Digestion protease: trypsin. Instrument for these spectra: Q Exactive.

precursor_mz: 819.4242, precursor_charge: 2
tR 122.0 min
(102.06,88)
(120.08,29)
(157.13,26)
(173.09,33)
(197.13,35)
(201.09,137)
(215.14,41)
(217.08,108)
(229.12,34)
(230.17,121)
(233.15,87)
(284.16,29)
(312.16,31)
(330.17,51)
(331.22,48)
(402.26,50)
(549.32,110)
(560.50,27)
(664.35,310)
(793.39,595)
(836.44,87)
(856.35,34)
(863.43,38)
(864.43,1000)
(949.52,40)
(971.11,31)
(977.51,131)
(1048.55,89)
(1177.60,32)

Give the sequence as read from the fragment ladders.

Converting the precursor at m/z 819.4242 (2+) to neutral mass gives 1636.834 Da.

b ladder (N-terminus first), start = proton (1.007):
b1 331.22: +330.21 = T with the terminal +229.16
b2 402.26: +71.04 = A
b3 549.32: +147.06 = F
b4 664.35: +115.03 = D
b5 793.39: +129.04 = E
b6 864.43: +71.04 = A
b7 977.51: +113.08 = L/I
b8 1048.55: +71.04 = A
b9 1177.60: +129.05 = E
MH+ - H2O - last b ion: 442.23 = a gap of unknown composition

Result: (+229.16)-TAFDEALAE<442.23>, incomplete where a mass is shown. Read L as L or I.

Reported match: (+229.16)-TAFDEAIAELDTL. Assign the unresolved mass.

442.23 Da is LDTL, whose residues add up to 442.243.
Total: 1636.840 Da calculated, 1636.834 Da from the precursor.

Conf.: 99%
Annotated peaks: 102.06 immonium E | 120.08 immonium F | 173.09 internal EA-CO | 201.09 internal EA | 215.14 y2-H2O | 217.08 internal DT | 229.12 internal LD | 230.17 cleaved tag | 233.15 y2 | 330.17 y3-H2O | 331.22 b1 | 402.26 b2 | 549.32 b3 | 664.35 b4 | 793.39 b5 | 836.44 a6 | 864.43 b6 | 949.52 a7 | 977.51 b7 | 1048.55 b8 | 1177.60 b9